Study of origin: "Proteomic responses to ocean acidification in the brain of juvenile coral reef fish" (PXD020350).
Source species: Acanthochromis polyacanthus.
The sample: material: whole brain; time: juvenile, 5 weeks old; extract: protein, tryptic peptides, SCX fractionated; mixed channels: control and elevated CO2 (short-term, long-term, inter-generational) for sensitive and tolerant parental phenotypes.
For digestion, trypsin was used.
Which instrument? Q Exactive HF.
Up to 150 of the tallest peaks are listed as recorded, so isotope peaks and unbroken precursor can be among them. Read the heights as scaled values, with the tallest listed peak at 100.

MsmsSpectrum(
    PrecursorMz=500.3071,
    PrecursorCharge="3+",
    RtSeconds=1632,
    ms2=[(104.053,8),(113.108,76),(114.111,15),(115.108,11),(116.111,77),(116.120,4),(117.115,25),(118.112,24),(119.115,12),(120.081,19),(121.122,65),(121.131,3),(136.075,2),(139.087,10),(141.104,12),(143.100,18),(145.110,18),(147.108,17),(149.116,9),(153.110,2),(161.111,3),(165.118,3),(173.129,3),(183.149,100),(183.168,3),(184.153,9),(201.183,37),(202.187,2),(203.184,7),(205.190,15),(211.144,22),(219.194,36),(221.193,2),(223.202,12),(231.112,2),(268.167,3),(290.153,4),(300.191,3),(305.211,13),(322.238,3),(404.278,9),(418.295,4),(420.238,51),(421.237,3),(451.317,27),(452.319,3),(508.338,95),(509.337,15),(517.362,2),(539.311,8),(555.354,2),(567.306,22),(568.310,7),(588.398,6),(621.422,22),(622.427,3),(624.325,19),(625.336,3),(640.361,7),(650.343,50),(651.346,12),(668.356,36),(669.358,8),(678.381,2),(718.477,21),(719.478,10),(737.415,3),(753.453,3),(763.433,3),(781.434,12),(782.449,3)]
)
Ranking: {"[+304.2054]-DFTIPIGK[+304.2054]": "99%"}
Modifications: an iTRAQ 8-plex tag on the N-terminus and an iTRAQ 8-plex tag on K8 | Molecular formula: C56[13C]14H115N15[15N]2O18 | Error: -1.4 ppm | Cleavages seen: 7 of 7 | Precursor neutral mass: 1497.899 Da | Residues whose order the peaks leave open: none
Fragment annotation: reporter ion at 113.108 | reporter ion at 114.111 | reporter ion at 115.108 | reporter ion at 116.111 | reporter ion at 116.120 | reporter ion at 117.115 | reporter ion at 118.112 | reporter ion at 119.115 | reporter ion at 121.122 | internal IP-CO at 183.149 | internal IP-CO isotope at 184.153 | internal IP at 211.144 | internal PIG at 268.167 | tag ion at 305.211 | b1 at 420.238 | b1 isotope at 421.237 | y1 at 451.317 | y1 isotope at 452.319 | y2 at 508.338 | y2 isotope at 509.337 | a2 at 539.311 | b2 at 567.306 | b2 isotope at 568.310 | y3 at 621.422 | y3 isotope at 622.427 | a3 at 640.361 | b3-H2O at 650.343 | b3-H2O isotope at 651.346 | b3 at 668.356 | b3 isotope at 669.358 | y4 at 718.477 | y4 isotope at 719.478 | b4-H2O at 763.433 | b4 at 781.434